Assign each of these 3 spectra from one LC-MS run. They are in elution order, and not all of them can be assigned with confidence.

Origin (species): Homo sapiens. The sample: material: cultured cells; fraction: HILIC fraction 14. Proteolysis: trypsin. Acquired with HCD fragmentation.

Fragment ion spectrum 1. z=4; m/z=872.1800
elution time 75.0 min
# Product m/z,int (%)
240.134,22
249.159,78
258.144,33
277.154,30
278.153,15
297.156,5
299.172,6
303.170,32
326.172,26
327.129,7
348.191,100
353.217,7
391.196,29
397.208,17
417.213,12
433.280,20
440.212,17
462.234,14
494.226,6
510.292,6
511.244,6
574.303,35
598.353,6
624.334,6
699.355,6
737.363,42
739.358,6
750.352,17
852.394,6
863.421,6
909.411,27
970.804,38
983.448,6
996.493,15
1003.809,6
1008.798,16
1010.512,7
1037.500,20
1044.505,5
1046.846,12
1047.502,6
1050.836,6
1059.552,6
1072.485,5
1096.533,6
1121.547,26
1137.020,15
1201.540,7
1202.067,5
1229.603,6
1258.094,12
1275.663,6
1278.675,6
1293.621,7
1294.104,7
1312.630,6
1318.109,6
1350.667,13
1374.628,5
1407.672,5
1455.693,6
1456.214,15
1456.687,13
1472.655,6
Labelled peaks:
278.153	y2 +MK
574.303	y5 +PQA
737.363	y6 +Y
852.394	y7 +D
909.411	y8 +G
1037.500	y9 +K
1312.630	y11 +FQ
1472.655	y12 +C[Carbamidomethyl]
1072.485	y18^2
1137.020	y19^2 +E
1201.540	y20^2 +E
1258.094	y21^2 +L
1293.621	y22^2 +A
1407.672	y24^2 +DL
1046.846	y27^3 +INP
348.191	b3 +LAY
1456.687	b25^2
1003.809	b26^3 +P
297.156	internal PQA
326.172	internal PDL
327.129	internal NPD
391.196	internal YIN
397.208	internal PDLA
440.212	internal INPD
462.234	internal AYIN
510.292	internal PDLAL
Top hit: LAYINPDLALEEKN[Deamidated]KGNEC[Carbamidomethyl]FQKGDYPQAMK
Confidence in the match: 0.45
Lower-ranked matches: LAYINPDLALEEKNKGN[Deamidated]EC[Carbamidomethyl]FQKGDYPQAMK - 0.35; LAYINPDLALEEKNKGNEC[Carbamidomethyl]FQKGDYPQAMK as its M+1 isotope - 0.05

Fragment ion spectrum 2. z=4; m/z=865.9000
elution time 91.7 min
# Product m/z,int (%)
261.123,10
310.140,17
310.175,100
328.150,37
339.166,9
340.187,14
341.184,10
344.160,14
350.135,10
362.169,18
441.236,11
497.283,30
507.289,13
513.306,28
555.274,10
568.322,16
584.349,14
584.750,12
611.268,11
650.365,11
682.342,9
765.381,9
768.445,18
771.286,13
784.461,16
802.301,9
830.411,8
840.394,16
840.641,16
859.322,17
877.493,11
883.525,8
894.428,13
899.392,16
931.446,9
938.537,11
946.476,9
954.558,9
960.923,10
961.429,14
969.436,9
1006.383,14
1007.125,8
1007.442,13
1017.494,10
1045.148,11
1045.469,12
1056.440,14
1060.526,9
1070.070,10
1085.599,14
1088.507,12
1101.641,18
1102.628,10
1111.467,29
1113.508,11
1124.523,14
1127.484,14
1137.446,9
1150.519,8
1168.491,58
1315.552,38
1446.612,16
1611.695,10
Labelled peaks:
310.175	y2 +YK
611.268	y5 +GED
771.286	y6 +C[Carbamidomethyl]
899.392	y7 +K
1111.467	y9 +PD
1168.491	y10 +G
584.750	y10^2
1315.552	y11 +F
1446.612	y12 +M
960.923	y16^2
969.436	y24^3
1007.442	y25^3 +N
1045.148	y26^3 +L
328.150	b3 +TPE
441.236	b4 +L
555.274	b5 +N
310.140	b3-H2O
765.381	b7-H2O
894.428	b8-H2O
261.123	internal PY
340.187	internal PEL
344.160	internal TPY-H2O
362.169	internal TPY
682.342	internal PELNLD
961.429	y16^2 isotope
Top hit: TPELNLDQ[Deamidated]FHDKTPYTIMFGPDKC[Carbamidomethyl]GEDYK
Confidence in the match: 0.50
Lower-ranked matches: TPELNLDQFHDKTPYTIMFGPDKC[Carbamidomethyl]GEDYK as its M+1 isotope - 0.35

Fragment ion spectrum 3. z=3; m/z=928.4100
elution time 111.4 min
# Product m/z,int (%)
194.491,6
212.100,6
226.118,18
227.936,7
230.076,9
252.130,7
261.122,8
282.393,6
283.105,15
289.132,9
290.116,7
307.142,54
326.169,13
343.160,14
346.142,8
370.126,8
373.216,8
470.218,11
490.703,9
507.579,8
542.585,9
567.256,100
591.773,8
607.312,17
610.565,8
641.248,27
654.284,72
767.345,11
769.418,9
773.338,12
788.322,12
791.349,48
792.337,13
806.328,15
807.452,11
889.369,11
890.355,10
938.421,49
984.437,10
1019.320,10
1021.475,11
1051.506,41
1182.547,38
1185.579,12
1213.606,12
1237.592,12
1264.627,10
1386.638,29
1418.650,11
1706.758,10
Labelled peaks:
307.142	y2 +C[Carbamidomethyl]K
567.256	y4 +PY
654.284	y5 +S
791.349	y6 +H
938.421	y7 +F
1051.506	y8 +I
1182.547	y9 +M
591.773	y9^2
1386.638	y11 +GF
767.345	y12^2 +F
806.328	b7
289.132	y2-H2O
290.116	y2-NH3
773.338	y6-H2O
283.105	b3-H2O
641.248	b6-H2O
788.322	b7-H2O
889.369	b8-H2O
890.355	b8-NH3
792.337	b14-H2O^2
230.076	internal ND
261.122	internal PY
Top hit: EGNDKDFTLN[Deamidated]DFGFMIFHSPYC[Carbamidomethyl]K
Confidence in the match: 0.85
Lower-ranked matches: none found